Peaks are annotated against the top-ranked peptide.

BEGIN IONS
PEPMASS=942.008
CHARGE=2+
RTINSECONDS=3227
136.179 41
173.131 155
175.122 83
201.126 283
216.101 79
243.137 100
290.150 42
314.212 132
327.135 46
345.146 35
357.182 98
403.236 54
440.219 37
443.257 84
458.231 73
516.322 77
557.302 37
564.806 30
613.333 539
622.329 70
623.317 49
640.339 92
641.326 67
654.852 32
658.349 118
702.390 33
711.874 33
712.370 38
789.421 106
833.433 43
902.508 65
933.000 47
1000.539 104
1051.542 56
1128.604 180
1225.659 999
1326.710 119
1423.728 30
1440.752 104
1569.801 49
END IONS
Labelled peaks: 175.122 -> y1, 290.150 -> y2, 403.236 -> y3, 516.322 -> y4, 702.390 -> y6, 789.421 -> y7, 902.508 -> y8, 1128.604 -> y10, 564.806 -> y10^2, 1225.659 -> y11, 613.333 -> y11^2, 1326.710 -> y12, 1440.752 -> y13, 1569.801 -> y14, 201.126 -> b2, 314.212 -> b3, 443.257 -> b4, 557.302 -> b5, 658.349 -> b6, 654.852 -> y12-H2O^2, 1423.728 -> y13-NH3, 711.874 -> y13-H2O^2, 712.370 -> y13-NH3^2, 833.433 -> y15-NH3^2, 640.339 -> b6-H2O, 641.326 -> b6-NH3, 173.131 -> a2, 933.000 -> p-H2O^2, 216.101 -> internal NT, 243.137 -> internal LE, 327.135 -> internal ENT-H2O, 345.146 -> internal ENT, 357.182 -> internal LEN, 458.231 -> internal LENT
Best candidate: TVLENTPPELSADIIDR - very strong
Mods: none
Theoretical neutral mass: 1881.9684 Da
Intensity explained: 92%
Organism: Brochothrix thermosphacta
Measured neutral mass: 1882.001 Da
Stretches of unproven order: T1-V2, P8-E9, A12-D13

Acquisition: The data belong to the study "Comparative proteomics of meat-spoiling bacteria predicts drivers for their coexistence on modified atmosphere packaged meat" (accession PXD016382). Sample details: material: bacterial cells; medium: meat simulation medium; time: exponential growth phase. enzyme=trypsin. The peptide ions were fragmented by HCD; the mass spectrometer was Q Exactive HF-X.